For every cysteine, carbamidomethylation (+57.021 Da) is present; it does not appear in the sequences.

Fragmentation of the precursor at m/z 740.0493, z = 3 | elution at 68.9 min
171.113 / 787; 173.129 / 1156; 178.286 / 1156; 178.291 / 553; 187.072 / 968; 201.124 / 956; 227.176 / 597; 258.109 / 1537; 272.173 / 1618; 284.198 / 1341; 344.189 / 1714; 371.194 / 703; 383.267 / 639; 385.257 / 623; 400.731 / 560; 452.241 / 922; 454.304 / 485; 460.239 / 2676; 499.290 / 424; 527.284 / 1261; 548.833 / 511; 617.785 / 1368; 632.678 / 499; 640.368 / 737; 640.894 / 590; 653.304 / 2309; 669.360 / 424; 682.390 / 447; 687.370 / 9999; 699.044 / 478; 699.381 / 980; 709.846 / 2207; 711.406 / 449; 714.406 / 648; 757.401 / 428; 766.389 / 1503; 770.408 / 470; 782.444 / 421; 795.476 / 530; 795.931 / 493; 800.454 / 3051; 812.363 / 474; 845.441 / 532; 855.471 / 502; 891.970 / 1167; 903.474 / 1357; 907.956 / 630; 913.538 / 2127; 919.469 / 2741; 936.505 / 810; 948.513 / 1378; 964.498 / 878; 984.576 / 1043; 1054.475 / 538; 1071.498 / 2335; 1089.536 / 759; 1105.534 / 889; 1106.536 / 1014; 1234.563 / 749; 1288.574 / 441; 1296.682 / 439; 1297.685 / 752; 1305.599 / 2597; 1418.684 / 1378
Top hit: LLVDNNSEGEYAIIPASVADK (90%)
Modifications: none
Mass error: +4.3 ppm
Matched intensity: 39%
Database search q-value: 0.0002
Taxon: Escherichia coli
Stretches of unproven order: V3-N6, S7-E10, P15-K21
Fragment assignments: {"b2": 227.18, "y7^2": 344.19, "y8^2": 400.73, "b6": 669.36, "y7": 687.37, "y15-18^2": 766.39, "y8-18": 782.44, "y8": 800.45, "y9": 913.54, "y10": 984.58, "b10-17": 1054.48, "b10": 1071.50, "b11": 1234.56, "b12-17": 1288.57, "b12": 1305.60, "b13": 1418.68}

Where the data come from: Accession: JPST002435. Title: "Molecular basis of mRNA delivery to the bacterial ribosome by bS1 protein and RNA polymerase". Species of origin: Escherichia coli. Sample details: fraction: peptide SEC fraction 8. The protease used was trypsin. The fragmentation method was HCD, and the measurements were made on Orbitrap Fusion Lumos.